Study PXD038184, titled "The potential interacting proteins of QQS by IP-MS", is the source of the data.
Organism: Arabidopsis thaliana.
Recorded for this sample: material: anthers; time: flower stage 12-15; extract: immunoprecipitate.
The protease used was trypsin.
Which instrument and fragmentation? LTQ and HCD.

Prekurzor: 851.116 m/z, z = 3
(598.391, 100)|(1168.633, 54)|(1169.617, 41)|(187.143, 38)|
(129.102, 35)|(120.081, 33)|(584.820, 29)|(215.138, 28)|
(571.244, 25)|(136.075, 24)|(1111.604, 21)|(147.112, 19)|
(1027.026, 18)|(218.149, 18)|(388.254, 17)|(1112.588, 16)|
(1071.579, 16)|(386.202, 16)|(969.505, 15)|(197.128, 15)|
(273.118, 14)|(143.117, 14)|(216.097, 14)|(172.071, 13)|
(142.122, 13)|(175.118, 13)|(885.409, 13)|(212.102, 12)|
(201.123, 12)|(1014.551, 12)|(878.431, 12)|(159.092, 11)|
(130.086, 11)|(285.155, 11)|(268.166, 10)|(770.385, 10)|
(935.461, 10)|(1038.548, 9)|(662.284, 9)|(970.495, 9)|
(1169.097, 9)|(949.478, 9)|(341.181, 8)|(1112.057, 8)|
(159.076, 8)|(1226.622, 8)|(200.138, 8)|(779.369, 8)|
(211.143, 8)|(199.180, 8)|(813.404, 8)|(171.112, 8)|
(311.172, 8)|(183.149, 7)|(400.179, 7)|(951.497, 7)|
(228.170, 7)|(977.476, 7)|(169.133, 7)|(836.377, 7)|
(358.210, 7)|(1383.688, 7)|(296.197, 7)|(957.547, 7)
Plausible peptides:
  ITNGLDFEDKLHPGGPFDPLGLAK	90%
PTMs: none
Chemical formula: C117H179N29O35
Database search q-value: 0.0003
Precursor neutral mass: 2550.326 Da
Order not shown by the fragments: I1-T2, N3-G4, F7-H12, G15-D18, P19-L20, G21-L22
Peak assignments: 120.08 is F immonium, 129.10 is y1-18, 130.09 is y1-17, 143.12 is int GL-28, 147.11 is y1, 171.11 is int GL, 172.07 is int NG, 183.15 is int PL-28, 187.14 is a2, 197.13 is b2-18, 200.14 is y2-18, 201.12 is y2-17, 211.14 is int PL, 212.10 is int PGG, 215.14 is b2, 216.10 is int TN, 218.15 is y2, 268.17 is int PLG, 273.12 is int TNG, 285.16 is int NGL, 311.17 is b3-18, 358.21 is a4, 386.20 is b4, 388.25 is y4, 400.18 is int NGLD, 584.82 is y12(2+), 598.39 is y6, 969.51 is y18(2+), 977.48 is b18(2+), 1014.55 is y10, 1027.03 is y19(2+), 1071.58 is y11, 1168.63 is y12, 1169.10 is y22(2+), 1383.69 is b12